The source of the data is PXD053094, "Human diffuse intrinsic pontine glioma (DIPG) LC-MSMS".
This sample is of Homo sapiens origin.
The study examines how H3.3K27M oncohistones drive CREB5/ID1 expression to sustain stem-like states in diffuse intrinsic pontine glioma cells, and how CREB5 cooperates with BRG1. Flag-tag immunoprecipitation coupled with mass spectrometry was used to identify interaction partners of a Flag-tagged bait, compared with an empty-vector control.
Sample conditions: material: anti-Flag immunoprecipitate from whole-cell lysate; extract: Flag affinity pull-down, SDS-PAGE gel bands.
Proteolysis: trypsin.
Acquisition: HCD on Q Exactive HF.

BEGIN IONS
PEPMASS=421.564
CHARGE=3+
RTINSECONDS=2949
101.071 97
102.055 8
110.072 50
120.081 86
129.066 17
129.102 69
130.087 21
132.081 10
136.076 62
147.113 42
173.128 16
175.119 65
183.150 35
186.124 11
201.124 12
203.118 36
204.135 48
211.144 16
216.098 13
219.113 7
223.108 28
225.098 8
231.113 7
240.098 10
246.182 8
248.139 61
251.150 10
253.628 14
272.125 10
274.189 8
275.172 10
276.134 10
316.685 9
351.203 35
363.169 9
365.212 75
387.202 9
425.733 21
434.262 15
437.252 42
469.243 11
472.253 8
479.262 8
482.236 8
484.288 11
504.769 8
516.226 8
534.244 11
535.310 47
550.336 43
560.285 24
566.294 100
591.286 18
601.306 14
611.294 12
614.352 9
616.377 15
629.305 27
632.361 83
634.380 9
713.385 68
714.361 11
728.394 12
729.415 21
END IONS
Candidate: IHGSSFVTSTVK
Reliability: very high
Elemental formula: C56H91N15O18
Calculated monoisotopic mass: 1261.6667 Da
Explained intensity: 30%
Cleavages seen: 7 of 11
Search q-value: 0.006
From protein: YEATS domain-containing protein 2 (YEATS2, Q9ULM3)
Species: Homo sapiens
Interpreted peaks: 147.113 -> y1, 246.182 -> y2, 434.262 -> y4, 535.310 -> y5, 634.380 -> y6, 251.150 -> b2, 482.236 -> b5, 629.305 -> b6, 129.102 -> y1-18, 130.087 -> y1-17, 566.294 -> y11-18^2, 611.294 -> b6-18, 601.306 -> a6, 110.072 -> immonium H, 120.081 -> immonium F